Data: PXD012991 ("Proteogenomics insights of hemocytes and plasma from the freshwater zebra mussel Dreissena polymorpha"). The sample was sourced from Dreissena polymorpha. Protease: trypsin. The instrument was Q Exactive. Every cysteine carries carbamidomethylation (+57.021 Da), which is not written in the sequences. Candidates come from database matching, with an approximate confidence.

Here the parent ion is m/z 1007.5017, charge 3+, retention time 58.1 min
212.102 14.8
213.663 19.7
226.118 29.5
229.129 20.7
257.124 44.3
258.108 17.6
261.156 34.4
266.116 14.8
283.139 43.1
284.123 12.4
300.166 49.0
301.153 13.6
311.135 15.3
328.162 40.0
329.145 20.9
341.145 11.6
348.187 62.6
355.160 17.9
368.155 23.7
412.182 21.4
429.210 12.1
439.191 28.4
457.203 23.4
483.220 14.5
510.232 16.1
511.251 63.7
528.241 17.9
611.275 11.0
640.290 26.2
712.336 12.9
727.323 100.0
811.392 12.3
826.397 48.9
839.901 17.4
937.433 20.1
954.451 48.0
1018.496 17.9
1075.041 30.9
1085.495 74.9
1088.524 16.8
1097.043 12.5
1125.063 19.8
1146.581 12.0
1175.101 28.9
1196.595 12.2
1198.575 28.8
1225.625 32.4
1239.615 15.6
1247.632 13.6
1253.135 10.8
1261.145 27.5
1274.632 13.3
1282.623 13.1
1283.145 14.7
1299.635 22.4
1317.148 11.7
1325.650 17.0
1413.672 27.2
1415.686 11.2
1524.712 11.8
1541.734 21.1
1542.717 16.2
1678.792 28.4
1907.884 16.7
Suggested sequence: not identified
Neutral mass: 3019.483 Da